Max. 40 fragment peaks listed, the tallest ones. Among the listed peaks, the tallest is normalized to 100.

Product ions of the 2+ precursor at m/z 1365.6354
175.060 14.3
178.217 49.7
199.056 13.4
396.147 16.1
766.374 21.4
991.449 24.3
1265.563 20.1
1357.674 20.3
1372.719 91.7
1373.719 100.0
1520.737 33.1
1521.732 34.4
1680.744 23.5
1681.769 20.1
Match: TVHQNSVFHC[Carbamidomethyl]PTQSQAAVAESFER
Certainty: 60%
Fragment matches: 766.374 [b7], 1265.563 [y22^2], 1520.737 [y14], 1521.732 [y14 iso1], 1680.744 [y15]

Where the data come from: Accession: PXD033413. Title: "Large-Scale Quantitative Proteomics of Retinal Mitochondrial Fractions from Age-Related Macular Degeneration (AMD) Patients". This sample is of Homo sapiens origin. Sample conditions: material: retinal pigment epithelium, organelle-enriched fraction; clinical group: early AMD (Minnesota Grading System stage 2). Protease: trypsin. Instrument for these spectra: Orbitrap Fusion Lumos.